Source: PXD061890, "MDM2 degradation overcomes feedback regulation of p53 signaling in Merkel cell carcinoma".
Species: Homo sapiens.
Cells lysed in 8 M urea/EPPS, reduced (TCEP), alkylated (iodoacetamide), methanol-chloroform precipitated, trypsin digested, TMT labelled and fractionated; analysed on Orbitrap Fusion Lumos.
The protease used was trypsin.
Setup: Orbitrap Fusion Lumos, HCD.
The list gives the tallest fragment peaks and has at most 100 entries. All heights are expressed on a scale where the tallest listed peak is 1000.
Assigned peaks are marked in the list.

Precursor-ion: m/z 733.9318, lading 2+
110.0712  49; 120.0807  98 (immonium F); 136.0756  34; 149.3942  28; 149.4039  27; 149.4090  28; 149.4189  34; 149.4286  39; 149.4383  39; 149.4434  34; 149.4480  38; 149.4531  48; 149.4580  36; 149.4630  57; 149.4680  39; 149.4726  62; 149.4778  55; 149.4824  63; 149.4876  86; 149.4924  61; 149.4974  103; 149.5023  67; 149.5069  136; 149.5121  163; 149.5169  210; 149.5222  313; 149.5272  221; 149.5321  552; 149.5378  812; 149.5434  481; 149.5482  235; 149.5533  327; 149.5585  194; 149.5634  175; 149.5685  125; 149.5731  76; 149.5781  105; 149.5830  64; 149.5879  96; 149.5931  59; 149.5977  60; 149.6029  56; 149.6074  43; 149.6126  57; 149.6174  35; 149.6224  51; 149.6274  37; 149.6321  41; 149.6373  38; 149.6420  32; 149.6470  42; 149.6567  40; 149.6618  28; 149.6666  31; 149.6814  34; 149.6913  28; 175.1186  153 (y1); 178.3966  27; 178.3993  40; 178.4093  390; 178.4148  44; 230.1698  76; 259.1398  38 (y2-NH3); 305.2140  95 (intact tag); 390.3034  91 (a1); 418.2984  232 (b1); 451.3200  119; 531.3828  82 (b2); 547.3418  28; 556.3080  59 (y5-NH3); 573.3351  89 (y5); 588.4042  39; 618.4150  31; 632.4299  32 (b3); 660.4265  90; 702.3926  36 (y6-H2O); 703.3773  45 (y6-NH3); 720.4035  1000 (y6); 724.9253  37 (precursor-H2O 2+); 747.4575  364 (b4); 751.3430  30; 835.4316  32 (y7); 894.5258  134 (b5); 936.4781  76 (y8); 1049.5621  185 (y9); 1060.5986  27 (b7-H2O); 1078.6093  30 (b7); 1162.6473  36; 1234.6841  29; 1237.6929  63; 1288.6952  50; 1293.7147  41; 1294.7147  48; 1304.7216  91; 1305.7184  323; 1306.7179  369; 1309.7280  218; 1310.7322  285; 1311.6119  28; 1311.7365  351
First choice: [+304.2071]-IITDFPSLTR
Estimated probability: 99%
Lower-ranked matches: nothing close
Modified residues: a TMTpro tag on the N-terminus; Molecular formula: C61[13C]7H112N14[15N]2O19; Precursor mass error: +1.7 ppm; Bond coverage: 7 of 9; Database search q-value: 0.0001; Protein match: MANSC domain-containing protein 1 (MANSC1, Q9H8J5); Residues: 119-128; Taxon: Homo sapiens; Measured neutral mass: 1465.849 Da